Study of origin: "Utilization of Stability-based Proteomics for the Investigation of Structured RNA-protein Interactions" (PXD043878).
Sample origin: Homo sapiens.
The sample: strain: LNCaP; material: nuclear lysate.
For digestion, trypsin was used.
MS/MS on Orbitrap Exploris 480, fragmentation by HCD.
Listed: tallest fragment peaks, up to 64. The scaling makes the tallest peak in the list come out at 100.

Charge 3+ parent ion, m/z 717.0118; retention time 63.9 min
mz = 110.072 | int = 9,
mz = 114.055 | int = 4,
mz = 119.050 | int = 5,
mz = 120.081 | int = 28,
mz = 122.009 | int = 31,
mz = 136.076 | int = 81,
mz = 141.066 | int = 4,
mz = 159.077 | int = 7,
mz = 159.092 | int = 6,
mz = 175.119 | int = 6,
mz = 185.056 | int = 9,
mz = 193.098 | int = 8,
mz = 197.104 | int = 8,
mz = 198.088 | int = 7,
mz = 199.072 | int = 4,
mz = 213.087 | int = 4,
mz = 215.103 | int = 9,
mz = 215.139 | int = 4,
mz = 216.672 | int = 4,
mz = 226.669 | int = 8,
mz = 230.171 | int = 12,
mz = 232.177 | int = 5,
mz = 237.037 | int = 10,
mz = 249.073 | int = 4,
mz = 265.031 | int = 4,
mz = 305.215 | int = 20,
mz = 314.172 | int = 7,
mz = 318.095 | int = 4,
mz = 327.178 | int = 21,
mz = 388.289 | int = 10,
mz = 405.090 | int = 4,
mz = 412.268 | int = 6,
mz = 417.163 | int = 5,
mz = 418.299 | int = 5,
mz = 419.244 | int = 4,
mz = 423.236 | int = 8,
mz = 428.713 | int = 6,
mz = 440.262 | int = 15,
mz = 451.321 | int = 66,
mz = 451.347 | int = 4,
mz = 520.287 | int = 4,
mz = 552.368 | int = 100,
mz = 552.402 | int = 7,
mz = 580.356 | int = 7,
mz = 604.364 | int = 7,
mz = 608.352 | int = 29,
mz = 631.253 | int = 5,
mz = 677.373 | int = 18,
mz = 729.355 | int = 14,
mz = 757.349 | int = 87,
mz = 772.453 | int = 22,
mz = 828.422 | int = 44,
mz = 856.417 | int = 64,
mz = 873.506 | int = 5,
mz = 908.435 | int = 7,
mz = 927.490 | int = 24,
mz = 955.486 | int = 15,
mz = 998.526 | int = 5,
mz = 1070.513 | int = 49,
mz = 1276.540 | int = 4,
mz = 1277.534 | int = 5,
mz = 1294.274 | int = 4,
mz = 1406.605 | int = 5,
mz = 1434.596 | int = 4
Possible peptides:
1. [+42.0106]-AGRLPAC[+45.9877]VVDC[+45.9877]GTGYTK[+304.2071] - very high
PTMs: acetylation on the N-terminus, methylthio (MMTS) blocking on C7, methylthio (MMTS) blocking on C11 and a TMTpro tag on K17; Formula: C84[13C]7H150N22[15N]2O27S4; Calculated mass: 2148.0161 Da; Error: -1.2 ppm; Bond coverage: 13 of 16; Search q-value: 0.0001; Precursor neutral mass: 2148.014 Da; Stretches of unproven order: G2-R3, P5-A6, C11-G12
Fragment assignments:
- y1 +K[+304.2071], 451.321
- y2 +T, 552.368
- y4 +GY, 772.453
- y5 +T, 873.506
- b1 +[+42.0106]-A, 114.055
- b3 +GR, 327.178
- b4 +L, 440.262
- b6 +PA, 608.352
- b7 +C[+45.9877], 757.349
- b8 +V, 856.417
- b8 2+, 428.713
- b9 +V, 955.486
- b10 +D, 1070.513
- b12 +C[+45.9877]G, 1276.540
- b14 +TG, 1434.596
- b4-NH3, 423.236
- b5-NH3, 520.287
- a4, 412.268
- a6, 580.356
- a7, 729.355
- a8, 828.422
- a9, 927.490
- a14, 1406.605
- int(GT-H2O), 141.066
- int(GT), 159.077
- int(VD), 215.103
- int(DC[+45.9877]-CO), 237.037
- int(C[+45.9877]V), 249.073
- int(DC[+45.9877]), 265.031
- int(VVD), 314.172
- int(PAC[+45.9877]), 318.095
- int(PAC[+45.9877]V), 417.163
- imm Y, 136.076
- whole tag, 305.215
- b12 isotope, 1277.534